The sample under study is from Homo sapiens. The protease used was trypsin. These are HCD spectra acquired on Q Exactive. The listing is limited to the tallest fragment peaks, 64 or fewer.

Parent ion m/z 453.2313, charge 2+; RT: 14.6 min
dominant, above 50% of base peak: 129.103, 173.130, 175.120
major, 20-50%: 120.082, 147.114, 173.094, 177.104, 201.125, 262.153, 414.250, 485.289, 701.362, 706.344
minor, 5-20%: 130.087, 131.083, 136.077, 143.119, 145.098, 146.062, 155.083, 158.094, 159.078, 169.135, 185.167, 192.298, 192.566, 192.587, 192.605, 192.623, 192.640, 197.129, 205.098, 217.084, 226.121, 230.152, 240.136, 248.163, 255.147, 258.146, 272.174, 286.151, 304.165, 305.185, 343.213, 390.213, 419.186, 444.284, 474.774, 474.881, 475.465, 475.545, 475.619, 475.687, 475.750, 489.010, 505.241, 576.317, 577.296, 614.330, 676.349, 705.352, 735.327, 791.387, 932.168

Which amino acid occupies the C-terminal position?
Arginine, i.e. R.

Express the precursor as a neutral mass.
904.448 Da, obtained as 2 × (m/z − 1.00728).

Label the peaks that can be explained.
120.082: imm. F, 158.094: y1-NH3, 175.120: y1, 177.104: a2, 205.098: b2, 240.136: int. AAP, 255.147: y2-NH3, 272.174: y2, 343.213: y3, 414.250: y4, 485.289: y5, 614.330: y6, 701.362: y7

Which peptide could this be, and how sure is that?
GFSEAAAPR - very high, 99%

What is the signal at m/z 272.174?
m/z 272.174, ion y2, the last 2 residues (PR), charge 1+.

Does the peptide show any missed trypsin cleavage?
It has none.

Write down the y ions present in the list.
y1, y2, y3, y4, y5, y6 and y7.

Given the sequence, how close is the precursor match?
Calculation gives m/z 453.2274, hence an error of +8.6 ppm.